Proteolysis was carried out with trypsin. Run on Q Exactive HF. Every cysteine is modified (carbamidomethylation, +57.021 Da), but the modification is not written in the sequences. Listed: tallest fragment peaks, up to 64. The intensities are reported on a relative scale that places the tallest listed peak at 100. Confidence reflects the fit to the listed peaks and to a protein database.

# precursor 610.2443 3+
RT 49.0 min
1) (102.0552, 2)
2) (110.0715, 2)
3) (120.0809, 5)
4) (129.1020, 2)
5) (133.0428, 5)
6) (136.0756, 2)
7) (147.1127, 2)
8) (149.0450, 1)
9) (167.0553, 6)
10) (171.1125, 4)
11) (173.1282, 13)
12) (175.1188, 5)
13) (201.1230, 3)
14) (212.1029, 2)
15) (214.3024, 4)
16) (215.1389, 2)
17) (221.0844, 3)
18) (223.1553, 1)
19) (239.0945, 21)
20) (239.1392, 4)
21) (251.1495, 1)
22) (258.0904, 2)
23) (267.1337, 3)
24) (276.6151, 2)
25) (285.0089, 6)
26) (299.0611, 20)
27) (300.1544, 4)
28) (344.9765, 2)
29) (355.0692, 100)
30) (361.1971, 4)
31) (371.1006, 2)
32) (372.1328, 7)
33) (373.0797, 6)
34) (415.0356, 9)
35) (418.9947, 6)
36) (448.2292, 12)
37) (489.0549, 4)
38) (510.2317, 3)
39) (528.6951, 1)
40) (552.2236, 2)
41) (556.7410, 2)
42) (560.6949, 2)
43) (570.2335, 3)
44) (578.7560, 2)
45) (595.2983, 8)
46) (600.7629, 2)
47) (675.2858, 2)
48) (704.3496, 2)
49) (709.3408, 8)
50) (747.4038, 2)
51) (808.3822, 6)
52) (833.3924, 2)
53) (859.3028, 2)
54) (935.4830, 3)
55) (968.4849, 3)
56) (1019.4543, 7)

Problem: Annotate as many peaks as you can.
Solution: 448.2292 -> y3+ | 709.3408 -> y5+ | 595.2983 -> y4+ | 372.1328 -> b3+ | 133.0428 -> a1+ | 175.1188 -> y1+ | 120.0809 -> immonium F | 361.1971 -> y2+ | 570.2335 -> b5+ | 552.2236 -> b5-H2O+ | 258.0904 -> b2+ | 859.3028 -> b7+ | 102.0552 -> immonium E

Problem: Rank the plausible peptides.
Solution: CPNPTCENM[+15.9949]NFSWR, probability 0.99

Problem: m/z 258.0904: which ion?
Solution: m/z 258.0904: b2+, the first 2 residues (CP), charge 1+.

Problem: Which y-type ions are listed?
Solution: y1, y2, y3, y4 and y5.

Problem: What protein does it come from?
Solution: RNA-binding protein FUS (Fus, P56959), residues 421 to 434 (other genes whose proteins hold it: 2).

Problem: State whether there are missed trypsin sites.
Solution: No missed cleavages.